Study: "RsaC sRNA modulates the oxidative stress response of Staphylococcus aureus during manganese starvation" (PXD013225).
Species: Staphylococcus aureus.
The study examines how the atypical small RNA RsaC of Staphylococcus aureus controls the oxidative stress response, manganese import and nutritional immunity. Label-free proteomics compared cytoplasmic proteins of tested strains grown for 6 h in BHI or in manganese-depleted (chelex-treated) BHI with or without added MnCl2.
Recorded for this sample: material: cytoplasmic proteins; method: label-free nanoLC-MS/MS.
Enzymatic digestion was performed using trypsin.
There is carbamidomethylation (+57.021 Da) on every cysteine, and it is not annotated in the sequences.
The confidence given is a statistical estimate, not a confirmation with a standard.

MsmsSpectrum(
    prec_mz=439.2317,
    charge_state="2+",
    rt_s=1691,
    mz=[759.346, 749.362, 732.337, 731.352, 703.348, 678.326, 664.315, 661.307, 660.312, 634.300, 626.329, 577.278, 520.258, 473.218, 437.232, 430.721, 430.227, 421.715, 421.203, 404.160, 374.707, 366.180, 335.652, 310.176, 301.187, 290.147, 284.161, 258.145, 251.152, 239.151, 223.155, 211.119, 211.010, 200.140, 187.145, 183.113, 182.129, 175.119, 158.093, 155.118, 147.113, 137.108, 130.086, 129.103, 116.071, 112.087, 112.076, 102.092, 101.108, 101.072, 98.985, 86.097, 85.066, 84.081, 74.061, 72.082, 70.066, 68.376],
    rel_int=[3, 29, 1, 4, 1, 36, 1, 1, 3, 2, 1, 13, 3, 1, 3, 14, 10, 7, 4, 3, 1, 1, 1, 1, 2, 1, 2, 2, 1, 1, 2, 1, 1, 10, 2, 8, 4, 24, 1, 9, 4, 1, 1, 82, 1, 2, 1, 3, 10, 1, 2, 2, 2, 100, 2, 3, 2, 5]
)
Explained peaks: 175.12 -> y1 +R, 290.15 -> y2 +D, 520.26 -> y4 +VM, 577.28 -> y5 +G, 678.33 -> y6 +T, 749.36 -> y7 +A, 200.14 -> b2 +KA, 301.19 -> b3 +T, 703.35 -> b7, 158.09 -> y1-17, 404.16 -> y3-17, 660.31 -> y6-18, 731.35 -> y7-18, 732.34 -> y7-17, 366.18 -> y7-18(2+), 182.13 -> b2-18, 183.11 -> b2-17, 284.16 -> b3-17, 101.11 -> a1, 430.23 -> parent-18(2+), 430.72 -> parent-17(2+), 258.15 -> internal TGV, 72.08 -> V immonium, 74.06 -> T immonium, 84.08 -> K-17 immonium, 112.09 -> R-17 immonium
Matches:
1. KATGVMDR 99%
Formula: C35H64N12O12S
Calculated monoisotopic mass: 876.4487 Da
Mass error: +0.1 ppm
Share of listed intensity explained: 66%
Cleavages seen: 6 of 7
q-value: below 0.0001
From protein: ATP synthase subunit alpha (atpA, P63675)
Species: Staphylococcus aureus
Observed mass: 876.449 Da
Order not fixed by the main ion series: V5-M6